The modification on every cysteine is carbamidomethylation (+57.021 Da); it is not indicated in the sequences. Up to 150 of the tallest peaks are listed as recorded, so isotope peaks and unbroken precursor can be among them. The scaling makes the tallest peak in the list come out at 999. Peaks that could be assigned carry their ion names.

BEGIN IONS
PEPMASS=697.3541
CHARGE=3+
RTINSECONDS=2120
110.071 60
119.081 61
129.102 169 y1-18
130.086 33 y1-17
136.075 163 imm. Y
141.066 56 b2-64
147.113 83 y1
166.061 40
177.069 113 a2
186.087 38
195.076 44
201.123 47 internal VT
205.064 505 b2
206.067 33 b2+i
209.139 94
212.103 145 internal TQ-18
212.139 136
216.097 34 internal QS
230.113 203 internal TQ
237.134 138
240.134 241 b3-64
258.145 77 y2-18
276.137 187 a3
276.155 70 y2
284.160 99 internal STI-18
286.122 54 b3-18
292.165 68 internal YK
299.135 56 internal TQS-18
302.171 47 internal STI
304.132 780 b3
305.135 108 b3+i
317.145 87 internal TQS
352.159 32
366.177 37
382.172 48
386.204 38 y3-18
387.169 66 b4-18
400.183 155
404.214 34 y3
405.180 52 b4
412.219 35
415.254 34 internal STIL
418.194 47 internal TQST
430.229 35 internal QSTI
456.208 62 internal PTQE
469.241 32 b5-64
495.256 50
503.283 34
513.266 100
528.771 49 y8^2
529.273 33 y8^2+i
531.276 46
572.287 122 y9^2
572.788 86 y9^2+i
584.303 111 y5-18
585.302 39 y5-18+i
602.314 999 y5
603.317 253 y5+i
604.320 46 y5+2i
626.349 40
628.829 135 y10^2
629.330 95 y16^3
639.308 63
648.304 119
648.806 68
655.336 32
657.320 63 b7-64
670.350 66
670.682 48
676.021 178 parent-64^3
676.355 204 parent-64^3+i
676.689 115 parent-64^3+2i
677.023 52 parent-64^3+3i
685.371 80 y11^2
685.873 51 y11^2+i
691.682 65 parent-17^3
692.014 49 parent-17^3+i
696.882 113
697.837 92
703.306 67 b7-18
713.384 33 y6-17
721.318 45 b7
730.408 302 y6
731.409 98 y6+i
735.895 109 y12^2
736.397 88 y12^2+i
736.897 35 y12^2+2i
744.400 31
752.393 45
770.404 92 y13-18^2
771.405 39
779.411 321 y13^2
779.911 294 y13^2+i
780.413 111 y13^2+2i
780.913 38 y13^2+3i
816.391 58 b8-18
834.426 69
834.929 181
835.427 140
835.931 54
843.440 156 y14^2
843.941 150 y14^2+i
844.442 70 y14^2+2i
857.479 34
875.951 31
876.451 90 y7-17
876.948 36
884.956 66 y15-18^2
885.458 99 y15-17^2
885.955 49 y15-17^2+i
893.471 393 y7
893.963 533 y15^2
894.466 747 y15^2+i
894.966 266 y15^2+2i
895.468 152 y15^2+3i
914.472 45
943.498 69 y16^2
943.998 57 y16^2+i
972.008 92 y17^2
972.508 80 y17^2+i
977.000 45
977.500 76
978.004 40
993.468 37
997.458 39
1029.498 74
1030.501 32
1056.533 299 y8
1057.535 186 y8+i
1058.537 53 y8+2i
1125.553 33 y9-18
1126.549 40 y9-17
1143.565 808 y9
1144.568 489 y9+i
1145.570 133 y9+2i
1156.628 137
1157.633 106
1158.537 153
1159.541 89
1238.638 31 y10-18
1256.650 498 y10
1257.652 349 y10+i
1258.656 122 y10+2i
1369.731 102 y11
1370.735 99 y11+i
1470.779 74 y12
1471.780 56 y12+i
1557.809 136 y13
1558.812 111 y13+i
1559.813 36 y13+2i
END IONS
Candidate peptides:
* M[Oxidation]GVTQSTILSYYKPTQEK | 0.99
Monoisotopic mass: 2089.0402 Da | Share of listed intensity explained: 82% | Measured neutral mass: 2089.040 Da
Probably mixed in: HVDALLVINNER/2 at m/z 696.88, with 237.134 -> b2, 352.159 -> b3, 744.400 -> y6, 857.479 -> y7, 1156.628 -> y10

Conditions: The sample is from Prevotella intermedia ATCC 25611 = DSM 20706. Recorded for this sample: strain: ATCC 25611. Digestion of the proteins employed trypsin. Analysis was carried out on Orbitrap Fusion Lumos.